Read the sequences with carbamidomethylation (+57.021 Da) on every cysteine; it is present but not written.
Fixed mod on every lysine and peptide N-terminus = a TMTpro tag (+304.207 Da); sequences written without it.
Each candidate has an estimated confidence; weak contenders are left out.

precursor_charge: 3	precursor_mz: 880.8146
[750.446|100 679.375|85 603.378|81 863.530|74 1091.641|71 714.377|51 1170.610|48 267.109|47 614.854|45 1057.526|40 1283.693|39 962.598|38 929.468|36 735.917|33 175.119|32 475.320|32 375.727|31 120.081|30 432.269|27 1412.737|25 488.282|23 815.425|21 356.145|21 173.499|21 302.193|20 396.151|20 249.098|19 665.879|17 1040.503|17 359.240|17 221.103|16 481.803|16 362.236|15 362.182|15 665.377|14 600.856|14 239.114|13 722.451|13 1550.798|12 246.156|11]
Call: GIQFLVEHELLQNTPEEIAR (very strong)
Modifications: only the fixed ones | Calculated mass: 2639.4244 Da | Precursor mass error: -0.9 ppm | Explained intensity: 84% | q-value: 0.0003
Peak annotations:
120.081 immonium F
175.119 y1
239.114 internal-EH-CO
246.156 y2
249.098 internal-EH-H2O
267.109 internal-EH
356.145 internal-PEE
359.240 y3
362.236 b1
396.151 internal-EHE
475.320 b2
488.282 y4
603.378 b3
614.854 b8^2
679.375 b9^2
714.377 y6
722.451 a4
735.917 b10^2
750.446 b4
815.425 y7
863.530 b5
929.468 y8
962.598 b6
1040.503 y9-NH3
1057.526 y9
1091.641 b7
1170.610 y10
1283.693 y11
1412.737 y12

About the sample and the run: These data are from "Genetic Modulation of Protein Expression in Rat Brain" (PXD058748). Organism(s): Rattus norvegicus. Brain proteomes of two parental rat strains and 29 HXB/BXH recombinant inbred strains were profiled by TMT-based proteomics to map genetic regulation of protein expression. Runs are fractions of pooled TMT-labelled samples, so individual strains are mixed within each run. Experimental condition: material: whole brain. The proteins underwent trypsin digestion. How were the spectra acquired? On Orbitrap Fusion, using HCD.